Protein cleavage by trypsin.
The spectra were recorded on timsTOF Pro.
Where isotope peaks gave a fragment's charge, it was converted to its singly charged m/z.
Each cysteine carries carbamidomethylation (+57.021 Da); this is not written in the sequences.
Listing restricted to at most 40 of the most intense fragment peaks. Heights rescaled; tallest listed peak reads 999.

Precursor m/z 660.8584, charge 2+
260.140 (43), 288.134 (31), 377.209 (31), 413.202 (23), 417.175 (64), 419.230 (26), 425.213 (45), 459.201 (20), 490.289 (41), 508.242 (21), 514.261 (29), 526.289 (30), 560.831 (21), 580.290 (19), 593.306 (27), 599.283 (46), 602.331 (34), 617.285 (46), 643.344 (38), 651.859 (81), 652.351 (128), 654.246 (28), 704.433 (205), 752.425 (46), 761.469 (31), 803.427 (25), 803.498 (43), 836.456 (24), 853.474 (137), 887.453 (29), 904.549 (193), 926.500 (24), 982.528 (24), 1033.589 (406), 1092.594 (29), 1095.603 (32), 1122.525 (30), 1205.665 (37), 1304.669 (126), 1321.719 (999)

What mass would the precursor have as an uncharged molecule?
The value is 1319.702 Da, the product of (m/z − 1.00728) and 2.

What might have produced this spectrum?
- TWETVK[+86.0368]LTTR | 0.90

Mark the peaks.
377.209 -> y3, 490.289 -> y4, 704.433 -> y5, 803.498 -> y6, 904.549 -> y7, 1033.589 -> y8, 288.134 -> b2, 417.175 -> b3, 617.285 -> b5, 599.283 -> b5-H2O, 926.500 -> b7-H2O, 260.140 -> a2, 651.859 -> parent-H2O^2+, 652.351 -> parent-NH3^2+